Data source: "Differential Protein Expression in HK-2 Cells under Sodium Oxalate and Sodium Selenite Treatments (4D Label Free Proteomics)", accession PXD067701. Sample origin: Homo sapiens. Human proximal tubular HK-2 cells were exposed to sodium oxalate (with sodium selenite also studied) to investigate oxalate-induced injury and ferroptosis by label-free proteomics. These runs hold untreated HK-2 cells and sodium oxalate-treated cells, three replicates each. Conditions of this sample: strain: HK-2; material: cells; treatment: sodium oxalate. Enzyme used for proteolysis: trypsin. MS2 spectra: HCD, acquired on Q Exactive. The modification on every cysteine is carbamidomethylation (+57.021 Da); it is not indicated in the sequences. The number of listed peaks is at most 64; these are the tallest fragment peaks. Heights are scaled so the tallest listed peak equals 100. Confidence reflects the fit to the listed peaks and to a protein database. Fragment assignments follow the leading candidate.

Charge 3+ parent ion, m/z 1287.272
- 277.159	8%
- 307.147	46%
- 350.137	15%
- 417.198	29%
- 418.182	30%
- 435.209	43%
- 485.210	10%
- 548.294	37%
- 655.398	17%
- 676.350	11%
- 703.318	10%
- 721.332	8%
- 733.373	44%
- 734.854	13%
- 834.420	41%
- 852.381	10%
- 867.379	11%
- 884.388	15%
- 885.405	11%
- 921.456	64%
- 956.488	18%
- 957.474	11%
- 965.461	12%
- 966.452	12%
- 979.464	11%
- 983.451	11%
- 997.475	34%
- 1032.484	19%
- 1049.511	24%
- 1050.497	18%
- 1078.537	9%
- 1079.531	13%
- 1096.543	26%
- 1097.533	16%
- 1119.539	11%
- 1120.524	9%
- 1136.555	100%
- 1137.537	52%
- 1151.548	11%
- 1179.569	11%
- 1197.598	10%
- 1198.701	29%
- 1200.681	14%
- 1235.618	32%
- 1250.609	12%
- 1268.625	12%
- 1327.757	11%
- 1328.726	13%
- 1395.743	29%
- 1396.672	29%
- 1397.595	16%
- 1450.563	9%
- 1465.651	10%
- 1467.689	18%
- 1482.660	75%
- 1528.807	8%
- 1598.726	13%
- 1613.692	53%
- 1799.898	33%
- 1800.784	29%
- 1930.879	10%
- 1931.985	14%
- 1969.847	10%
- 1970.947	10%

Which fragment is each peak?
307.147 (y2 +CK) | 435.209 (y3 +Q) | 548.294 (y4 +I) | 676.350 (y5 +Q) | 733.373 (y6 +G) | 834.420 (y7 +T) | 921.456 (y8 +S) | 1049.511 (y9 +Q) | 1136.555 (y10 +S) | 1235.618 (y11 +V) | 1482.660 (y13 +SC) | 1613.692 (y14 +M) | 277.159 (b2 +IY) | 884.388 (b8) | 997.475 (b9 +I) | 1096.543 (b10 +V) | 1197.598 (b11 +T) | 1268.625 (b12 +A) | 1396.672 (b13 +Q) | 417.198 (y3-H2O) | 418.182 (y3-NH3) | 1032.484 (y9-NH3) | 1119.539 (y10-NH3) | 1465.651 (y13-NH3) | 979.464 (b9-H2O) | 1078.537 (b10-H2O) | 1079.531 (b10-NH3) | 1179.569 (b11-H2O) | 1250.609 (b12-H2O) | 1930.879 (b18-NH3) | 350.137 (YEG internal) | 485.210 (YSYA internal)

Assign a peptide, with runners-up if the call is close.
1) IYSYAGDNIVTAQAMYEGLWMSCVSQSTGQIQCK	confident